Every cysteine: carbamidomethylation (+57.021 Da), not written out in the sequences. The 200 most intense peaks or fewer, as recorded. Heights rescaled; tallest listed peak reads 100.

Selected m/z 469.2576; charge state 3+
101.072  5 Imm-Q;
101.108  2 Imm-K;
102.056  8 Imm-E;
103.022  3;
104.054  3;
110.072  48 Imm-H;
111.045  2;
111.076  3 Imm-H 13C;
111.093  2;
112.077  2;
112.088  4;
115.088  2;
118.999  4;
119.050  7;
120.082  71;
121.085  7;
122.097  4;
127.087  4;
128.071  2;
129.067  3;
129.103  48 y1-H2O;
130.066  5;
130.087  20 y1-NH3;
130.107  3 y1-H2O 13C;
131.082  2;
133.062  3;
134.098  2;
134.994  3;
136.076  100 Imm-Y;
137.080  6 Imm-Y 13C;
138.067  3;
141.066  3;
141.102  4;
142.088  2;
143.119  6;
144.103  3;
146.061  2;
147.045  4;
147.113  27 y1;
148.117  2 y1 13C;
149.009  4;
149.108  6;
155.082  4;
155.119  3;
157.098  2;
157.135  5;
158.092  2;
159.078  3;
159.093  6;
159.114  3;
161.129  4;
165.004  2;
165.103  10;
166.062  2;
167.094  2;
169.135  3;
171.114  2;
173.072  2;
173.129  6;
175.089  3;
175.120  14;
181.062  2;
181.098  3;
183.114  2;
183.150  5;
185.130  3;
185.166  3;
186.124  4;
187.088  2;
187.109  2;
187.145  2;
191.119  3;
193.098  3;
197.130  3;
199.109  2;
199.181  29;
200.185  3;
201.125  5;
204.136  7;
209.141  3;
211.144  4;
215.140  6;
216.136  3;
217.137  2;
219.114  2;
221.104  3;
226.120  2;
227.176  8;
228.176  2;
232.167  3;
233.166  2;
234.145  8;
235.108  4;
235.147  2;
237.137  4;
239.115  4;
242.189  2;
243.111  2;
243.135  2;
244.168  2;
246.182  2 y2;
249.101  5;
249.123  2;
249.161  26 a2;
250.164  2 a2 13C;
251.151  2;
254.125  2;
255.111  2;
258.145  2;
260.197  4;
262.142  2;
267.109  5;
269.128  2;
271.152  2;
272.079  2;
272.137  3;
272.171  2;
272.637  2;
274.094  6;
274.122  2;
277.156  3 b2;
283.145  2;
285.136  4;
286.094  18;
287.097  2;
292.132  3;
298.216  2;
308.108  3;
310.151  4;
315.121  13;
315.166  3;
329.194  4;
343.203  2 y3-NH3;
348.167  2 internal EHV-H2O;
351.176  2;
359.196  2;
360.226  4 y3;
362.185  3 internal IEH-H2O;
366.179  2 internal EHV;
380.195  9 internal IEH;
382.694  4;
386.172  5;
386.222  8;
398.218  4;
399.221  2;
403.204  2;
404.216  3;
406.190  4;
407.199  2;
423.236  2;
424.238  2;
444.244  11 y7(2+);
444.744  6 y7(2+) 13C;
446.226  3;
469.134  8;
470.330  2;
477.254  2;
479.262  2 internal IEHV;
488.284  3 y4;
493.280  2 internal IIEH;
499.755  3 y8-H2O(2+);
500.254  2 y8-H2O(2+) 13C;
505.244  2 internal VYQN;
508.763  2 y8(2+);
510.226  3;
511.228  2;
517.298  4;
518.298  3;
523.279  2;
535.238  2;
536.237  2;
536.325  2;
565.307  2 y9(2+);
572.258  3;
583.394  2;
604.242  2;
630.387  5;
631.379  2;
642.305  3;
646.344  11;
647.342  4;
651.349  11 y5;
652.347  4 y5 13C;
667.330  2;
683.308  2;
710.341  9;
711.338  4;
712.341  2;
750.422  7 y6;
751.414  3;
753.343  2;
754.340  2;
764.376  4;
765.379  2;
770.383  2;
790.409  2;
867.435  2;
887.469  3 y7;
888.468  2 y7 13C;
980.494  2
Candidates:
- YIIEHVYQNVK - firm
Modifications: none
Formula: C66H100N16O18
Precursor error: +7.7 ppm
Backbone bonds with an ion: 9 of 10
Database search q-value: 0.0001
Precursor neutral mass: 1404.751 Da
Residues the ladder does not order: Y1-I2
Probably mixed in: IATHILAFEGDSK/3 at m/z 467.92, with 185.130 = b2, 234.145 = y2, 423.236 = b4, 535.238 = y5, 536.325 = b5, 753.343 = y7

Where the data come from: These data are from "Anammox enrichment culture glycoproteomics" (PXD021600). Species in the dataset: Candidatus Kuenenia stuttgartensis and Candidatus Brocadia sapporoensis. The sample: material: enrichment culture biomass. Peptides were generated by digestion with trypsin. Instrument: Q Exactive; fragmentation: HCD.